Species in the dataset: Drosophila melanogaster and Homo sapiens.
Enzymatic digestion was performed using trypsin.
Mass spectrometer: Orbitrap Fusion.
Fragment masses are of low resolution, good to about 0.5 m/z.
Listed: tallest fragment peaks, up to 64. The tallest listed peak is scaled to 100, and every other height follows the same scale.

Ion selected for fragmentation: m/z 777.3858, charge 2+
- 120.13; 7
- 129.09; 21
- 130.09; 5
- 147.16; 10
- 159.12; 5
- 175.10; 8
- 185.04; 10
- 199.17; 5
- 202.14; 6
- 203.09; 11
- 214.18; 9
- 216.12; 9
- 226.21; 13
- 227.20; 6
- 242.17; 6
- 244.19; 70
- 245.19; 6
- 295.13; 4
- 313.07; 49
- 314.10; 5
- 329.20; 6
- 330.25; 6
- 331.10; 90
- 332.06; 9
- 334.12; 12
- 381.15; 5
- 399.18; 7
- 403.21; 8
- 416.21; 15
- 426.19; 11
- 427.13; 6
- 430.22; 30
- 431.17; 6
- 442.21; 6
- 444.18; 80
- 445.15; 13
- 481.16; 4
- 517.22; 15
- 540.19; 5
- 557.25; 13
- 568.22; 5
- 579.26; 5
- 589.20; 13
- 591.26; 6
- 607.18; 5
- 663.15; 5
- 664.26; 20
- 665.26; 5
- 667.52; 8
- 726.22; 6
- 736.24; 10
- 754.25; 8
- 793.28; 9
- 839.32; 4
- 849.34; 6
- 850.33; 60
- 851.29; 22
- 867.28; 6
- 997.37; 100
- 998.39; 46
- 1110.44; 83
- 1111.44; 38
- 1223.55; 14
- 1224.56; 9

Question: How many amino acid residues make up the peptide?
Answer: Number of residues: 13.

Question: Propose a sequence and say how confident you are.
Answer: DSQIIFGEFSWPK, probability 99%

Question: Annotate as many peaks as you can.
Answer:
immonium F 120.13
y1-H2O 129.09
y1 147.16
immonium W 159.12
a2 175.10
b2-H2O 185.04
b2 203.09
y2-H2O 226.21
y2 244.19
b3-H2O 313.07
b3 331.10
a4 416.21
b4-H2O 426.19
y3 430.22
y3 iso1 431.17
b4 444.18
b4 iso1 445.15
y4 517.22
b5-NH3 540.19
b5 557.25
y5 664.26
y5 iso1 665.26
y11-H2O(2+) 667.52
y6 793.28
y7 850.33
y7 iso1 851.29
y8 997.37
y8 iso1 998.39
y9 1110.44
y9 iso1 1111.44
y10 1223.55
y10 iso1 1224.56

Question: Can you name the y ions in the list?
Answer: y1, y2, y3, y4, y5, y6, y7, y8, y9 and y10.